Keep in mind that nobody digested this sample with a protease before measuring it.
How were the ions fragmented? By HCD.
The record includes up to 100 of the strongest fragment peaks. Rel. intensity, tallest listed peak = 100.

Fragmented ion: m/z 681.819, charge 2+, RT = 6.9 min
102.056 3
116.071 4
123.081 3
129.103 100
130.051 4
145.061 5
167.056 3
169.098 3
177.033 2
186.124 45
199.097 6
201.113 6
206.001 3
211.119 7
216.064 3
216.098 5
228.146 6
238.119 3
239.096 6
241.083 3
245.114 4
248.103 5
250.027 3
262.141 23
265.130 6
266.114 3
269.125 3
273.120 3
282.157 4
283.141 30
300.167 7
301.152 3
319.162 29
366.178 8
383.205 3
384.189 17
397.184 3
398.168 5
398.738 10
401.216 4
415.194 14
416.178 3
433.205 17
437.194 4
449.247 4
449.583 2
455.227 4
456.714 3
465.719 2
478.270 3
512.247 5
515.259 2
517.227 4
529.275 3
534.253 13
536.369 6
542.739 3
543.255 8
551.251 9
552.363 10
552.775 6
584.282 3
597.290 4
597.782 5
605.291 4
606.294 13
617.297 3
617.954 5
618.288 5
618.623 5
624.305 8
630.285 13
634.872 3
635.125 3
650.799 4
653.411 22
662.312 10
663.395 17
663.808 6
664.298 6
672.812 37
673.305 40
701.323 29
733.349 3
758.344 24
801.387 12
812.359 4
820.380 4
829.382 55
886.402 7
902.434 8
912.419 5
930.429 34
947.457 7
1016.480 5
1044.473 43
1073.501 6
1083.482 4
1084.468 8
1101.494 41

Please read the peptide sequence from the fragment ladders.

The precursor appears at m/z 681.819 with charge 2+; its neutral mass is 1361.623 Da.

Beginning at water plus a proton (19.018), read the y ions from the C-terminus:
y2 262.141: +243.123 = tentatively D + K, or R + S, order unknown
y3 319.162: +57.021 = G
y4 433.205: +114.043 = N
y5 534.253: +101.048 = T
y6 605.291: +71.038 = A
y7 662.312: +57.021 = G
y8 733.349: +71.037 = A
y9 820.380: +87.031 = S
Remainder from the last y ion to MH+: 542.25 = a stretch that the mass alone does not identify

b series | from N-terminus | start H+ (1.007):
b1 130.051: +129.044 = perhaps E
b3 415.194: +285.143 = tentatively E + R, or V + W, order unknown
b4 543.255: +128.061 = Q
b5 630.285: +87.030 = S
b6 701.323: +71.038 = A
b7 758.344: +57.021 = G
b8 829.382: +71.038 = A
b9 930.429: +101.047 = T
b10 1044.473: +114.044 = N
b11 1101.494: +57.021 = G
From the last b ion up to MH+ less water: 243.13 = tentatively D + K, or R + S, order unknown

Sequence with mass gaps: <129.044><285.143>QSAGATNG<243.123>.

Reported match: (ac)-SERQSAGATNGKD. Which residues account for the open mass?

(ac)-S weighs 129.043, for the gap of 129.044.
ER weighs 285.144, for the gap of 285.143.
KD weighs 243.122, for the gap of 243.123.
Peptide mass: 1361.617 Da (calculated).

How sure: 0.99
Fragment matches:
y2 262.141
y3 319.162
y4 433.205
y5 534.253
y6 605.291
y7 662.312
y8 733.349
y9 820.380
y11++ 552.775
y12++ 617.297
b1 130.051
b3 415.194
b4 543.255
b5 630.285
b6 701.323
b7 758.344
b8 829.382
b9 930.429
b9++ 465.719
b10 1044.473
b11 1101.494
b11++ 551.251
y2-NH3 245.114
y3-H2O 301.152
y4-NH3 416.178
y5-NH3 517.227
b2-H2O 241.083
b3-H2O 397.184
b3-NH3 398.168
b8-NH3 812.359
b9-H2O 912.419
b9-H2O++ 456.714
b11-H2O 1083.482
b11-NH3 1084.468
b11-NH3++ 542.739
b12-H2O++ 606.294
a1 102.056
a4 515.259
a8 801.387
a9 902.434
a10 1016.480
a11 1073.501
precursor-H2O++ 672.812
precursor-NH3++ 673.305
int. GK 186.124
int. QS 216.098
int. TNG 273.120
int. NGK 300.167
int. TNGK 401.216